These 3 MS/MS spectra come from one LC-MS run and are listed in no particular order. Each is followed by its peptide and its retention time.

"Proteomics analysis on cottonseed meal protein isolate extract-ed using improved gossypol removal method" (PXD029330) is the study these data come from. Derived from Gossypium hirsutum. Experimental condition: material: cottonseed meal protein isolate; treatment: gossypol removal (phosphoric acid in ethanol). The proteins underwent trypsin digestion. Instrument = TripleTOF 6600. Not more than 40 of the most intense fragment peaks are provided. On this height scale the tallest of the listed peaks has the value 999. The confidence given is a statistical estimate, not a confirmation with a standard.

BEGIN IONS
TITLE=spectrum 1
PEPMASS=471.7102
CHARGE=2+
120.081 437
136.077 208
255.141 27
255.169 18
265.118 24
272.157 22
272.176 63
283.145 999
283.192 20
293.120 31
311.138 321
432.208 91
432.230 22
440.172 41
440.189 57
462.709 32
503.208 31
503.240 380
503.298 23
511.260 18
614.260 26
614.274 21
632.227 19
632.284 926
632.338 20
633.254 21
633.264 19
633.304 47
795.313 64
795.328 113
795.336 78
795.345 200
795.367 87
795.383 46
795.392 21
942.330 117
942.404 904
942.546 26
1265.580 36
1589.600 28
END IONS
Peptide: FYEAC(cam)PR
P(correct): 0.99
Alternative assignments: -
What each peak is:
120.08 → imm F
136.08 → imm Y
255.14 → y2-NH3
272.18 → y2
283.15 → a2
311.14 → b2
432.21 → y3
440.19 → b3
462.71 → prec-H2O^2
503.24 → y4
614.27 → y5-H2O
632.28 → y5
795.35 → y6
tR = 24.5 min

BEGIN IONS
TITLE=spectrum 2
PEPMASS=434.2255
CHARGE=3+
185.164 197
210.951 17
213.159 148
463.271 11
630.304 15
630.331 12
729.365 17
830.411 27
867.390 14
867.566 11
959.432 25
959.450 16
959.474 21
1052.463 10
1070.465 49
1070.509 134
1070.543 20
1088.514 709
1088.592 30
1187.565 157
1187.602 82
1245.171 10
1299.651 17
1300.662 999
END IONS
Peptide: LVEETVNHFGR
P(correct): 0.99
Alternative assignments: -
What each peak is:
185.16 → a2
213.16 → b2
630.30 → y5
729.37 → y6
830.41 → y7
959.47 → y8
1070.51 → y9-H2O
1088.51 → y9
1187.57 → y10
tR = 31.7 min

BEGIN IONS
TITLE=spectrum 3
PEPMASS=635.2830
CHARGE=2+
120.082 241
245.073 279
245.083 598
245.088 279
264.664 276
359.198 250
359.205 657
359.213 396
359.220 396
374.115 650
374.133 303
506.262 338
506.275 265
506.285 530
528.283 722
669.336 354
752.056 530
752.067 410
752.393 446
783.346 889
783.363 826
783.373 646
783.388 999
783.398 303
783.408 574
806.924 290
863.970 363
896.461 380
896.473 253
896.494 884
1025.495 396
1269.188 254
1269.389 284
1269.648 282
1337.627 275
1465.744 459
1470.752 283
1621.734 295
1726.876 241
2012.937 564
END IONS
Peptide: DEEINYFPSR
P(correct): 0.90
Alternative assignments: -
What each peak is:
120.08 → imm F
245.07 → b2
359.21 → y3
374.12 → b3
506.28 → y4
669.34 → y5
783.37 → y6
896.46 → y7
1025.50 → y8
tR = 43.0 min